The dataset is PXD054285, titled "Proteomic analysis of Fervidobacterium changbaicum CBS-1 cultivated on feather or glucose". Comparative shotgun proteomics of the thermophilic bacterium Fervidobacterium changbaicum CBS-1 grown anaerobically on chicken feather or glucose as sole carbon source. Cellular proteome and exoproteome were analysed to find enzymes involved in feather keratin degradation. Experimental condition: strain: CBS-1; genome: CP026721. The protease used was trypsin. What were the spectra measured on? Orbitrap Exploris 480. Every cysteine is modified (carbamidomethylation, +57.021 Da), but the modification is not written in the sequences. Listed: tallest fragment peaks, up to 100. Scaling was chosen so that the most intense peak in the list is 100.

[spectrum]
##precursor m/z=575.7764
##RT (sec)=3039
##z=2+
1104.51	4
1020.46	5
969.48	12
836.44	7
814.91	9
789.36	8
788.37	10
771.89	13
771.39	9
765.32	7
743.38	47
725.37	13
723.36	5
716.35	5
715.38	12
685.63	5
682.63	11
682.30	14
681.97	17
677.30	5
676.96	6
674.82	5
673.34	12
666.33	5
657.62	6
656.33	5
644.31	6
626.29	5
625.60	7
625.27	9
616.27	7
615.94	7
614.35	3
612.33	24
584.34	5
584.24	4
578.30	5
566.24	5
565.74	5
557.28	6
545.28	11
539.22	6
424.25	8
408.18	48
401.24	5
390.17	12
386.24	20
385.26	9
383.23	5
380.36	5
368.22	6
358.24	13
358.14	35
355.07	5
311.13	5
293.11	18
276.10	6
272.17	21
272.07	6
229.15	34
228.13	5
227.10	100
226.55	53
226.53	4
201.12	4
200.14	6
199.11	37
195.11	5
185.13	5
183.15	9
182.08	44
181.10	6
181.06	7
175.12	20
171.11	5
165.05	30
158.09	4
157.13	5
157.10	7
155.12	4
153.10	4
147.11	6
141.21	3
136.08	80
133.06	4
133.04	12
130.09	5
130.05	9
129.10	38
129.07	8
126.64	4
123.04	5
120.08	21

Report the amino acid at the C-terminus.
It is tyrosine (Y).

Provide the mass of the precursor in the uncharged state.
Computed: 1149.538 Da. Method: (m/z − 1.00728) × 2.

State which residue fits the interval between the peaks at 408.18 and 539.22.
The gap is 131.04, which matches methionine (M), residue mass 131.04.

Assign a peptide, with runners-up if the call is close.
KASVPEMPEY
How sure: high

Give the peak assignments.
y(1) 182.08
y(2) 311.13
y(3) 408.18
y(4) 539.22
y(6) 765.32
b(2) 200.14
b(4) 386.24
b(6) 612.33
b(7) 743.38
b(9) 969.48
y(2)-H2O 293.11
y(3)-H2O 390.17
b(4)-H2O 368.22
b(7)-H2O 725.37
a(4) 358.24
a(6) 584.34
a(7) 715.38
PEM internal 358.14
PEMPE internal 584.24
immonium Y 136.08

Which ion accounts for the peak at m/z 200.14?
The peak at m/z 200.14 comes from b(2), that is, the first 2 residues (KA), charge 1+.

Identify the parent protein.
Chaperonin GroEL (groL, A0ABX5QTC8), residues 529 to 538.

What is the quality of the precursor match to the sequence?
The m/z should be 575.7761 in theory, so the error is +0.6 ppm.